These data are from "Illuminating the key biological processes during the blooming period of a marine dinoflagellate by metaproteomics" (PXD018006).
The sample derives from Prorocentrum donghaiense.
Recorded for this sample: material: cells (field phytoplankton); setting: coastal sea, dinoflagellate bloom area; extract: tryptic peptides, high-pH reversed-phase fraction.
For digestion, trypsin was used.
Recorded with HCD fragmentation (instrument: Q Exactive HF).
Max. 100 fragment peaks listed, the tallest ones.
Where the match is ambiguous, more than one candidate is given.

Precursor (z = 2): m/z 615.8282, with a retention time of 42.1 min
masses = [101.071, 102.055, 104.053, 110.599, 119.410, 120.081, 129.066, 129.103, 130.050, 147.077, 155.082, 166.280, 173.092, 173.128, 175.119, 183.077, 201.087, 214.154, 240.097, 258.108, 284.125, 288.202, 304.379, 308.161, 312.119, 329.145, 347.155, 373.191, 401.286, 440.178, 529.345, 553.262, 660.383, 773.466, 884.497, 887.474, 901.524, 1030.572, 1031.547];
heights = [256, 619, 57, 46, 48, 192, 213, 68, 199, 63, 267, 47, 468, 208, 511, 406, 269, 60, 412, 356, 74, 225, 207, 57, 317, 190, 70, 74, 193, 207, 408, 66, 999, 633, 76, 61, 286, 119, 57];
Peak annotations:
660.383,y5
773.466,y6
102.055,a1
175.119,y1
173.092,a2
240.097,internal-EQ-H2O
529.345,y4
183.077,b2-H2O
258.108,internal-EQ
312.119,b3-H2O
901.524,y7
201.087,b2
101.071,imm. Q
288.202,y2
440.178,b4-H2O
401.286,y3
329.145,internal-AEQ
1030.572,y8
884.497,y7-NH3
373.191,internal-QIM
553.262,b5-H2O
104.053,imm. M
Putative IDs: {"EAEQIMQLLR": "99%"}
Modified residues: none | Chemical formula: C52H91N15O17S | Calculated monoisotopic mass: 1229.6438 Da | Mass error: -1.6 ppm | Explained intensity: 79% | Bond coverage: 8 of 9 | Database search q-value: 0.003 | Source protein: 14-3-3 domain-containing protein (PCOR1329_LOCUS41071, A0ABN9TQE1) | Protein positions: 232-241 | Stretches of unproven order: E1-A2